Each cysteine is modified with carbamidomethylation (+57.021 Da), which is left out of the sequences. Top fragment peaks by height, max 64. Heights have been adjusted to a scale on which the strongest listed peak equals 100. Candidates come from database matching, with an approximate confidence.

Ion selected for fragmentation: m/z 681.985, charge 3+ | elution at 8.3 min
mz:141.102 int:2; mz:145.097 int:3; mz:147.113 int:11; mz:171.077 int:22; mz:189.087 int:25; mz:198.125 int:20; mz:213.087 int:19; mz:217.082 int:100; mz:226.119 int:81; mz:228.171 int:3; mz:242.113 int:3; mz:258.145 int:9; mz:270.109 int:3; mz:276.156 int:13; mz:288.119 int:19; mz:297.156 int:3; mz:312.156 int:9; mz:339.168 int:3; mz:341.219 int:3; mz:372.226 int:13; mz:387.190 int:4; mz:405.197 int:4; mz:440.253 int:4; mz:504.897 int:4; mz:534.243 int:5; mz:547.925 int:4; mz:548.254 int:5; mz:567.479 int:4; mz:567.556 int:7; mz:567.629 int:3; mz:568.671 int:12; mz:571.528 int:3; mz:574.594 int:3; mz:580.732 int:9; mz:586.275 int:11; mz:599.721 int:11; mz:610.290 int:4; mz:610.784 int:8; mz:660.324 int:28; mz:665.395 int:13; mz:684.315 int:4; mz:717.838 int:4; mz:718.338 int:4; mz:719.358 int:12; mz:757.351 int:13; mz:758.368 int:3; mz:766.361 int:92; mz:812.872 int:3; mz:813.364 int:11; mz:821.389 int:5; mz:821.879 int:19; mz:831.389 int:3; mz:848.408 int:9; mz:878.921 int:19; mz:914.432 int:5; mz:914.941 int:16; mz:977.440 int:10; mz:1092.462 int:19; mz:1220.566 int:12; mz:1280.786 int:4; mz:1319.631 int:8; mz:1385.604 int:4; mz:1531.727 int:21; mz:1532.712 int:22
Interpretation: TDAPQPDVKDEEGKEEEK (prob. 0.99)
Modifications: none | Explained intensity: 75% | Protein: Calnexin (Canx, P35564) | Residues: 518-535 | Measured neutral mass: 2042.933 Da
Fragment ions:
147.113 → y1
189.087 → a2
198.125 → int. PQ-28
213.087 → int. PD
217.082 → b2
226.119 → int. PQ
228.171 → int. VK
258.145 → y2-18
270.109 → b3-18
276.156 → y2
288.119 → b3
297.156 → int. APQ
312.156 → int. PDV
387.190 → y3-18
405.197 → y3
440.253 → int. PDVK
534.243 → y4
610.290 → b6
610.784 → y10^2
660.324 → y11^2
717.838 → y12^2
718.338 → y12^2+i
719.358 → y6
757.351 → y13-18^2
766.361 → y13^2
821.389 → y14-18^2
821.879 → y14-17^2
831.389 → y7-17
848.408 → y7
878.921 → y15^2
914.432 → y16^2
977.440 → y8
1092.462 → y9
1220.566 → y10
1319.631 → y11
1531.727 → y13

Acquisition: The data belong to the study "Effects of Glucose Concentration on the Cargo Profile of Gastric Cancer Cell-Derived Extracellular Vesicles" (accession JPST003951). Source species: Mus musculus. Sample details: strain: GAN-KP gastric cancer cells; material: extracellular vesicles from conditioned medium. Enzyme used for proteolysis: trypsin. Spectrometer: Q Exactive.